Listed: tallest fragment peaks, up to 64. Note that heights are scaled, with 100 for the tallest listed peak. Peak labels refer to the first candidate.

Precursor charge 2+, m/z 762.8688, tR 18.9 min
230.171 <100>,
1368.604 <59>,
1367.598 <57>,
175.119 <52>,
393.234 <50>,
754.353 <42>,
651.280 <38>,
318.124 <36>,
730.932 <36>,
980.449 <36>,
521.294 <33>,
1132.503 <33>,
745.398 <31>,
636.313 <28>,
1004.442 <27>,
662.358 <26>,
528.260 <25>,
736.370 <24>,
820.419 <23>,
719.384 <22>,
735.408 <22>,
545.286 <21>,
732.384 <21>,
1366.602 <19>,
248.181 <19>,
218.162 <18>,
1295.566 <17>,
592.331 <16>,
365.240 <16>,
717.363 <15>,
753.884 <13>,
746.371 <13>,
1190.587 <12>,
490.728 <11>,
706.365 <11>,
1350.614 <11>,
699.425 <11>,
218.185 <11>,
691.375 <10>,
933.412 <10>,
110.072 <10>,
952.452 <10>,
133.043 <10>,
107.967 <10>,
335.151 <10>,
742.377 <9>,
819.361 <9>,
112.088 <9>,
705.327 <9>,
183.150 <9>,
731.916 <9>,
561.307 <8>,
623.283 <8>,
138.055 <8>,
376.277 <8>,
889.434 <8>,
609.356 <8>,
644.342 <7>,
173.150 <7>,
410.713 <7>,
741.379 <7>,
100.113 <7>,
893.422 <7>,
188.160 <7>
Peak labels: 112.09 (Imm-R-NH3); 133.04 (Imm-C(cam)); 175.12 (y1); 230.17 (tag ion); 318.12 (y2-NH3); 335.15 (y2); 365.24 (a1); 393.23 (b1); 521.29 (b2); 528.26 (y4-NH3); 545.29 (y4); 592.33 (b3); 754.35 (parent-NH3²⁺); 819.36 (y6); 820.42 (b5); 933.41 (y7); 952.45 (a6); 980.45 (b6); 1004.44 (y8); 1132.50 (y9); 1190.59 (b8); 1350.61 (b9)
Assignment: (+229.16)-YQANNC(+57.02)PIC(+57.02)R
Confidence: 0.99
Mods: a TMT 6/10/11-plex tag on the N-terminus, carbamidomethylation on C6 and carbamidomethylation on C9 | Elemental formula: C60[13C]4H102N19[15N]O19S2 | Bond coverage: 8 of 9 | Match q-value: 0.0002

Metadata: This sample is of Rattus norvegicus origin. Experimental condition: material: adenohypophysis; multiplexed conditions: negative control and GnRH (gonadorelin) treated. The peptides come from proteins digested with trypsin. Which instrument and fragmentation? Q Exactive HF and HCD.